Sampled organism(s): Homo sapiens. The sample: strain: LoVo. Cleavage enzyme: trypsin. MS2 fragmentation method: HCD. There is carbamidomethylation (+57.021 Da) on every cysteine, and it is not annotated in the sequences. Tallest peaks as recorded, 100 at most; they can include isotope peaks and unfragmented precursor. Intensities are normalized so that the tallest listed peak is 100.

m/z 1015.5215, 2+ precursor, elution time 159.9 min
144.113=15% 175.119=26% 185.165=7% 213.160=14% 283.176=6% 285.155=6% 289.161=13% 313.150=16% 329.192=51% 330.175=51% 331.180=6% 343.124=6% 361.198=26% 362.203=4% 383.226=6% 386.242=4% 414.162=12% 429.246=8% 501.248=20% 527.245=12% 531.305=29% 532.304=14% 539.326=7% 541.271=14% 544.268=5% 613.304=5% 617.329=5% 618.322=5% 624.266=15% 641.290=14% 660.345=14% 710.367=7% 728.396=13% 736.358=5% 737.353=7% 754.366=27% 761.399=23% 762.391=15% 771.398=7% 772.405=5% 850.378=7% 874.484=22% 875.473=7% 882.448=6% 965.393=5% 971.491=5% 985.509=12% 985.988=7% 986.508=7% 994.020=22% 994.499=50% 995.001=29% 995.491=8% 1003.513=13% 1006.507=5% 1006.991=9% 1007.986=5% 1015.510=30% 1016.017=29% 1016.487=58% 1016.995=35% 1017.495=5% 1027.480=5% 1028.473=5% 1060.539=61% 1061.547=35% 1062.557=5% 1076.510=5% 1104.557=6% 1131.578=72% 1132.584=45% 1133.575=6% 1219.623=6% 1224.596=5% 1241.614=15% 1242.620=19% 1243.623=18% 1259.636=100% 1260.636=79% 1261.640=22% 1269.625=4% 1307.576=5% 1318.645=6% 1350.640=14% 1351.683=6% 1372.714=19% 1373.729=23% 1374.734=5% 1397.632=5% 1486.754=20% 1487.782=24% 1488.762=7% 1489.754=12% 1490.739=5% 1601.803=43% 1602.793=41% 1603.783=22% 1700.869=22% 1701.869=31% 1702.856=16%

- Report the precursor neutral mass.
  Taking the proton mass 1.00728 off the m/z and then multiplying by 2 gives 2029.028 Da.

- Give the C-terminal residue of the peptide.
  Arginine [R].

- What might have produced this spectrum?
  (carb)-TGKVDNIQAGELTEGIWR [0.99]

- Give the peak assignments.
  175.119 y1, 313.150 b3-NH3, 330.175 b3, 331.180 b3 M+1, 361.198 y2, 362.203 y2 M+1, 429.246 b4, 527.245 b5-NH3, 531.305 y4, 532.304 y4 M+1, 544.268 b5, 641.290 b6-NH3, 660.345 y5, 754.366 b7-NH3, 761.399 y6, 771.398 b7, 772.405 b7 M+1, 874.484 y7, 882.448 b8-NH3, 985.509 y8-H2O, 986.508 y8-H2O M+1, 1003.513 y8, 1006.507 precursor-H2O++, 1006.991 precursor-NH3++, 1015.510 precursor++, 1016.017 precursor++ M+1, 1060.539 y9, 1061.547 y9 M+1, 1062.557 y9 M+2, 1131.578 y10, 1132.584 y10 M+1, 1241.614 y11-H2O, 1242.620 y11-NH3, 1243.623 y11-NH3 M+1, 1259.636 y11, 1260.636 y11 M+1, 1261.640 y11 M+2, 1269.625 b12, 1372.714 y12, 1373.729 y12 M+1, 1374.734 y12 M+2, 1486.754 y13, 1601.803 y14, 1602.793 y14 M+1, 1603.783 y14 M+2, 1700.869 y15, 1701.869 y15 M+1

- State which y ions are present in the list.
  y1, y2, y4, y5, y6, y7, y8, y9, y10, y11, y12, y13, y14 and y15.

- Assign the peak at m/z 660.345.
  Ion y5 is the peak at m/z 660.345: the last 5 residues (EGIWR), charge 1+.